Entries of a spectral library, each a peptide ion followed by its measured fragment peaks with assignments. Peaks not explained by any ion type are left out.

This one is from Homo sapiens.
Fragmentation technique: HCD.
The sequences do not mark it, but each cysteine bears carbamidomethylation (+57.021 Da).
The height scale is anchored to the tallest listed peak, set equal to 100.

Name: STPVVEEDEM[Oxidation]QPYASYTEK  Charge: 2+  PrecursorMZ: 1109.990
147.113 8 y(1)
169.134 18 int(PV-CO)
197.129 35 int(PV)
268.130 14 b(3)-H2O
296.198 18 int(PVV)
377.206 16 y(3)
385.208 19 b(4)
425.242 11 int(PVVE)
484.274 10 b(5)
627.304 71 y(5)
669.313 22 int(PVVEED)
698.332 39 y(6)
958.453 100 y(8)
1006.953 15 y(17)-H2O^2
1015.959 68 y(17)^2
1069.501 18 y(9)-NH3
1086.509 20 y(9)
How sure: high, 99%

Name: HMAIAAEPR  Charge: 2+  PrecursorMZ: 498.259
110.072 48 H immonium
175.119 5 y(1)
203.085 2 int(MA)
241.112 13 a(2)
254.163 1 y(2)-H2O
255.146 12 y(2)-NH3
269.108 51 b(2)
272.172 55 y(2)
316.171 1 int(MAI)
322.134 17 b(3)-H2O
340.145 11 b(3)
425.233 2 a(4)
453.230 6 b(4)
472.252 5 y(4)
489.255 5 precursor-H2O^2
524.265 3 b(5)
543.290 18 y(5)
595.305 4 b(6)
656.374 23 y(6)
706.337 1 b(7)-H2O
724.350 7 b(7)
727.412 100 y(7)
858.453 55 y(8)
How sure: high, 99%

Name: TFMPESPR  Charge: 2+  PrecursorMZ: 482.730
120.082 10 F immonium
158.095 4 y(1)-NH3
175.120 10 y(1)
217.083 2 int(ES)
221.130 100 a(2)
227.103 3 int(PE)
249.125 40 b(2)
255.147 7 y(2)-NH3
272.173 4 y(2)
293.155 12 y(5)^2
314.136 1 int(PES)
342.179 3 y(3)-NH3
359.206 21 y(3)
488.248 9 y(4)
567.290 3 y(5)-H2O
568.275 5 y(5)-NH3
585.303 90 y(5)
699.315 2 y(6)-NH3
716.344 32 y(6)
How sure: fairly high, 90%